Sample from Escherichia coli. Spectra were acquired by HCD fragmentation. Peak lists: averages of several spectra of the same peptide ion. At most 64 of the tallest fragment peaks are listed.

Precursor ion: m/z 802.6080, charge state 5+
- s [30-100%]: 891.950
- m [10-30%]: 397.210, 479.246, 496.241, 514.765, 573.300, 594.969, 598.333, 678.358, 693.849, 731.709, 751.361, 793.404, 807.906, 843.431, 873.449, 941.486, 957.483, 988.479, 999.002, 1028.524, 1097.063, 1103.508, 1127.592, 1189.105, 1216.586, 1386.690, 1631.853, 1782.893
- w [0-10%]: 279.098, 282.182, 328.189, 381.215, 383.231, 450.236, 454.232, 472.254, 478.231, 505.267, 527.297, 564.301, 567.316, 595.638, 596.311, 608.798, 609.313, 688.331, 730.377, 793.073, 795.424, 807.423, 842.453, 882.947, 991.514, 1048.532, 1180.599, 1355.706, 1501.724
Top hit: N[Deamidated]KGVQAMLDAVIDYLPSPVDVPAIN[Deamidated]GILDDGKDTPAER [fairly confident, 90%]
Elemental formula: C175H282N44O61S; Calculated mass: 4008.0038 Da; Backbone bonds with an ion: 16 of 37; Source protein: Elongation factor G (fusA, P0A6M8); Protein positions: 272-309; Protein's organism: Escherichia coli; Order not shown by the fragments: N1-L15, P16-S17, P22-A23, G26-I27, G31-K32, P35-R38
Peak identities:
472.25: y4
573.30: y5
688.33: y6
873.45: y8
988.48: y9
1103.51: y10
1216.59: y11
608.80: y11^2
1386.69: y13
693.85: y13^2
1501.72: y14
751.36: y14^2
807.91: y15^2
1782.89: y17
891.95: y17^2
594.97: y17^3
941.49: y18^2
999.00: y19^2
1048.53: y20^2
1097.06: y21^2
731.71: y21^3
1189.11: y23^2
793.07: y23^3
957.48: b18^2
882.95: y17-H2O^2
1180.60: y23-NH3^2
279.10: DY internal
282.18: PAI internal
328.19: VID internal
381.22: PSPV internal
397.21: PAIN[Deamidated] internal
454.23: PAIN[Deamidated]G internal
496.24: PSPVD internal
505.27: IDYL internal
567.32: PAIN[Deamidated]GI internal
793.40: y23^3 iso1